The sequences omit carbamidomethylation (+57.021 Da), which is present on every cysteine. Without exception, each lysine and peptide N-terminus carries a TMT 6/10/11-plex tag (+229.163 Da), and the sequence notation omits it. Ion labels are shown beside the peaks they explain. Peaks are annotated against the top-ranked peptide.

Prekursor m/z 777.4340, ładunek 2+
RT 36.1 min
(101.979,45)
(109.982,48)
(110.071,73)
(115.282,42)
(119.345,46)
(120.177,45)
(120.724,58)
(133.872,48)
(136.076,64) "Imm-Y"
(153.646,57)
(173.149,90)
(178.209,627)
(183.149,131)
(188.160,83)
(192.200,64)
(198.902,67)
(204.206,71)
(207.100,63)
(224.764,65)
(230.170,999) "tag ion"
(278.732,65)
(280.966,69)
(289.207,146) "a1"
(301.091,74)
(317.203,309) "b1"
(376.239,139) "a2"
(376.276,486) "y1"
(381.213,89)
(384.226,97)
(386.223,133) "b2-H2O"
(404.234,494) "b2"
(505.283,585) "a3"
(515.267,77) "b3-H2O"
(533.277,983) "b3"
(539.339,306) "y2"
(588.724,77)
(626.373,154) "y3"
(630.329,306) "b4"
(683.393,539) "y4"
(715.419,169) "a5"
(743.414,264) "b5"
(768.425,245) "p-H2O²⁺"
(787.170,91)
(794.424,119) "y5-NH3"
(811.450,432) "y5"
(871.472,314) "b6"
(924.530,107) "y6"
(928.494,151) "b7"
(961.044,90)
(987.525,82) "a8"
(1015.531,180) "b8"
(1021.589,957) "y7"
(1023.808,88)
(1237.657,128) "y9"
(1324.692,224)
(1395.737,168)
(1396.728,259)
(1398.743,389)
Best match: SSEPIQGSYK
How sure: very strong, 99%
Formula: C63[13C]8H114N14[15N]2O22; Mass error: +2.0 ppm; Bond coverage: 9 of 9; Organism: Felis catus; Residues the ladder does not order: none

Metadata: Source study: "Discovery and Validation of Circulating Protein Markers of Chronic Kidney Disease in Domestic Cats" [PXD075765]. The biological material was derived from Felis catus. The study sought serum protein biomarkers for early detection of chronic kidney disease in domestic cats. Serum from cats with chronic kidney disease and healthy control cats was profiled by shotgun proteomics in two independent cohorts. Automated serum protein digestion on a liquid handler; nano RP-LC (C18, 50 cm, 180 min) on Orbitrap Fusion Lumos, positive DDA with HCD; cohort 2 used Vanquish Neo and FAIMS Pro (CV -45/-60/-75 V). Protease for the digest: trypsin. The experiment used Orbitrap Fusion Lumos as its mass spectrometer.